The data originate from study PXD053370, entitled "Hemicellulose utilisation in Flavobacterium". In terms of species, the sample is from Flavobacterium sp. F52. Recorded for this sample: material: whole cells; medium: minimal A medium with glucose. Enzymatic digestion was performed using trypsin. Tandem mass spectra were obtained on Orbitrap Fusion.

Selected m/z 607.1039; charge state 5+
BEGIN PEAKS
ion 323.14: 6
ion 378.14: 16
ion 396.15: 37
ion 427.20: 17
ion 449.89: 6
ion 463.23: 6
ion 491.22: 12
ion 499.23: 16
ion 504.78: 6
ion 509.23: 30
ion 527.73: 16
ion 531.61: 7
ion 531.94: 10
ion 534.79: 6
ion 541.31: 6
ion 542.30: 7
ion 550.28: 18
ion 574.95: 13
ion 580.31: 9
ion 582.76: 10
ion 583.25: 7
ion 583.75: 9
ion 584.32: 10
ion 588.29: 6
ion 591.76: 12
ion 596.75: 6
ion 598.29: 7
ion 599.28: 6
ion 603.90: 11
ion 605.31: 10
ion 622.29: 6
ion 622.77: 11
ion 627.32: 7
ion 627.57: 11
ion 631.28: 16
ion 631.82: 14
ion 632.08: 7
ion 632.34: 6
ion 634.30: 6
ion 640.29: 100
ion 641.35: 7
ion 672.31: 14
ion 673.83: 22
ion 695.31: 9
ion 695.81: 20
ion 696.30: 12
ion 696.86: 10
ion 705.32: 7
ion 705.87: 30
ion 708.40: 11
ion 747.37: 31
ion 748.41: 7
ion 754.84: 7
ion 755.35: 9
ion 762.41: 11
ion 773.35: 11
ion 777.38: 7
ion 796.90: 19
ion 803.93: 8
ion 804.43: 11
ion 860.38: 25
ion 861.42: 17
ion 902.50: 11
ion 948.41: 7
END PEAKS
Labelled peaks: y6 at 672.31; y7 at 773.35; y8 at 860.38; y9^2+ at 499.23; y10^2+ at 527.73; y11^2+ at 591.76; y12^2+ at 640.29; y12^3+ at 427.20; y14^2+ at 754.84; y17^3+ at 622.29; b3 at 396.15; b4 at 509.23; b9^2+ at 534.79; b10^2+ at 584.32; b11^2+ at 641.35; b12^2+ at 705.87; b13^2+ at 762.41; b14^3+ at 542.30; y7-18 at 755.35; y11-18^2+ at 582.76; y11-17^2+ at 583.25; y12-18^2+ at 631.28; y13-18^2+ at 695.31; y13-17^2+ at 695.81; b3-18 at 378.14; b4-18 at 491.22; b11-18^2+ at 632.34; b12-18^2+ at 696.86; b14-18^2+ at 803.93; b14-17^2+ at 804.43; y11-17^2+ 13C at 583.75
Best hit: EEHIPVLIHVNELTQPQGHSTSGSHER (prob. 0.99)
Elemental formula: C129H203N41O44
Intensity explained: 60%
Bond coverage: 15 of 26
Observed mass: 3030.483 Da